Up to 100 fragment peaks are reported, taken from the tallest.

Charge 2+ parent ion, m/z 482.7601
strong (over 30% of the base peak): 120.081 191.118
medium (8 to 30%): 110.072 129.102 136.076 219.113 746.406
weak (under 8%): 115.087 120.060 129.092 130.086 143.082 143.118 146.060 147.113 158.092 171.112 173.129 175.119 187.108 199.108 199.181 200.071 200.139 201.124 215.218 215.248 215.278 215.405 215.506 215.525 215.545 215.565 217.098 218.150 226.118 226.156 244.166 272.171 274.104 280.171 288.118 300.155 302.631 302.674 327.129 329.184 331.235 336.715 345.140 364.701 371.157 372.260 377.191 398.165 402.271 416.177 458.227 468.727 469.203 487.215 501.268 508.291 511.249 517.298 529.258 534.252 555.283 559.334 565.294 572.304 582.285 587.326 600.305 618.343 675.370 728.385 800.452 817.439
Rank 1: FAAGTDAIAK, confident
PTMs: none
Theoretical neutral mass: 963.5025 Da
Error: +3.2 ppm
Matched intensity: 68%
Bond coverage: 9 of 9
Protein: Phosphoglycerate kinase (LOC100822858, I1HXP1)
Position in protein: 332-341
Organism: Brachypodium distachyon
Neutral mass: 963.506 Da
What each peak is:
| m/z | ion |
|---|---|
| 115.09 | internal AA-CO |
| 120.08 | F immonium |
| 129.10 | y1-H2O |
| 130.09 | y1-NH3 |
| 143.08 | internal AA |
| 147.11 | y1 |
| 191.12 | a2 |
| 200.14 | y2-H2O |
| 201.12 | y2-NH3 |
| 218.15 | y2 |
| 219.11 | b2 |
| 274.10 | internal GTD |
| 288.12 | internal TDA |
| 300.16 | internal DAI |
| 329.18 | y7-H2O^2 |
| 331.24 | y3 |
| 345.14 | internal AGTD |
| 364.70 | y8-H2O^2 |
| 402.27 | y4 |
| 517.30 | y5 |
| 618.34 | y6 |
| 675.37 | y7 |
| 746.41 | y8 |
| 817.44 | y9 |

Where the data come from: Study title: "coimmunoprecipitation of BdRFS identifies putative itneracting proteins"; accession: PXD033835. Taxon: Brachypodium distachyon. Sample details: material: leaf; health: healthy; extract: co-immunoprecipitation eluate, in-gel trypsin digest. Cleavage enzyme: trypsin. The fragmentation method was HCD, and the measurements were made on Q Exactive HF.